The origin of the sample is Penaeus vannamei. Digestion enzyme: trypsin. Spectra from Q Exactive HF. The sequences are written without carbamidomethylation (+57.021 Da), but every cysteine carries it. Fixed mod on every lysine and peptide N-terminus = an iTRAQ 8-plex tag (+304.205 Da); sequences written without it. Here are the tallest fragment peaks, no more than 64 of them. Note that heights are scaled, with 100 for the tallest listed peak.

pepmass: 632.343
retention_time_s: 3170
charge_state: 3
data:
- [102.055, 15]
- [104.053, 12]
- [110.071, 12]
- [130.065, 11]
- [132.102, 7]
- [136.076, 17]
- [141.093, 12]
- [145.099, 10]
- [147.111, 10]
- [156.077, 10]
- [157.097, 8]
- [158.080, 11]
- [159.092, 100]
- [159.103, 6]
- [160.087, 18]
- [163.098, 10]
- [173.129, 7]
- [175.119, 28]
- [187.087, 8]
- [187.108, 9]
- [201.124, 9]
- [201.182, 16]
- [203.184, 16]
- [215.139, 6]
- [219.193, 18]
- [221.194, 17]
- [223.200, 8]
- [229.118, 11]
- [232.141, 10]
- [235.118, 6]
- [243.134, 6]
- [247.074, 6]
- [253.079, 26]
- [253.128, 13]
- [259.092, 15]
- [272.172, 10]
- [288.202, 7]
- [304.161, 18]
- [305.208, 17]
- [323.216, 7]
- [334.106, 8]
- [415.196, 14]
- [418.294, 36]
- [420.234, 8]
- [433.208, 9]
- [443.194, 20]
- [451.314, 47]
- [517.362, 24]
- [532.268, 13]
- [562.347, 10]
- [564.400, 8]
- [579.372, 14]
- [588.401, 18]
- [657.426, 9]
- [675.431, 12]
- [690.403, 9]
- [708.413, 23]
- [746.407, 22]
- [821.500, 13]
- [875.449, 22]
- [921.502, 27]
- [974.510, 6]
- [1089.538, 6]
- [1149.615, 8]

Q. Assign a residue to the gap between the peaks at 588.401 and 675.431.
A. Between the peaks lies a gap of 87.030, matching serine (S), for which the residue mass is 87.032.

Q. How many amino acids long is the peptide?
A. The peptide has 14 residues.

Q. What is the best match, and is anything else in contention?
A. {"LVASMDVELTVEER": 0.99}

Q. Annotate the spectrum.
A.
102.055  imm. E
104.053  imm. M
175.119  y1
304.161  y2
334.106  int SMD
415.196  y3-H2O
418.294  b1
433.208  y3
517.362  b2
532.268  y4
588.401  b3
657.426  b4-H2O
675.431  b4
746.407  y6
875.449  y7
921.502  b6
974.510  y8
1089.538  y9
1149.615  b8

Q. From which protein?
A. 14-3-3 protein epsilon (C7M84_020788, A0A3R7LQ50), residues 237 to 250 (not unique: other genes encoding it, 2).

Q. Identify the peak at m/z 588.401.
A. The m/z 588.401 peak is b3, meaning the first 3 residues (LVA), charge 1+.